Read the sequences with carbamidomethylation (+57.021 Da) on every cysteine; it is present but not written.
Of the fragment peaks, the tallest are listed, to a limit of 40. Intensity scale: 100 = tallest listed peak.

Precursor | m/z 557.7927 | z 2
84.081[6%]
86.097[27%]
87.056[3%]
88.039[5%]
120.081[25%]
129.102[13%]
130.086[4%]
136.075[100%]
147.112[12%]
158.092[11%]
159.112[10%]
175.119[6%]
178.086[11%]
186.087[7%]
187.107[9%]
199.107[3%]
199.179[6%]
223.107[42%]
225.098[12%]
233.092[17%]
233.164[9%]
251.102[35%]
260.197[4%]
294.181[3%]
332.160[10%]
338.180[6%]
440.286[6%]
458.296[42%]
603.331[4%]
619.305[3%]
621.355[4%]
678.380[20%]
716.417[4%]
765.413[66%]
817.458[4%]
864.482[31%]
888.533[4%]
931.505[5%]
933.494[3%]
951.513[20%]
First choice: YSVSGYPTLK
Match probability: 99%
Formula: C52H79N11O16
Theoretical neutral mass: 1113.5706 Da
Precursor mass error: +0.2 ppm
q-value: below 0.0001
Protein: Protein disulfide-isomerase (A0A7M7G183)
Measured neutral mass: 1113.571 Da
Ion assignments: {"K-17 immonium": 84.081, "L/I immonium": 86.097, "y1-18": 129.102, "y1-17": 130.086, "Y immonium": 136.075, "y1": 147.112, "int(SV-28)": 159.112, "int(SV)": 187.107, "int(PT)": 199.107, "a2": 223.107, "b2-18": 233.092, "b2": 251.102, "y2": 260.197, "b3-18": 332.160, "y4-18": 440.286, "y4": 458.296, "y5": 621.355, "y6": 678.380, "y7": 765.413, "y8": 864.482, "y9-18": 933.494, "y9": 951.513}

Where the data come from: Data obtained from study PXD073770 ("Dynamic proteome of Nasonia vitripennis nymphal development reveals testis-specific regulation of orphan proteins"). Species: Nasonia vitripennis. Protein cleavage by trypsin. Spectra from Q Exactive HF.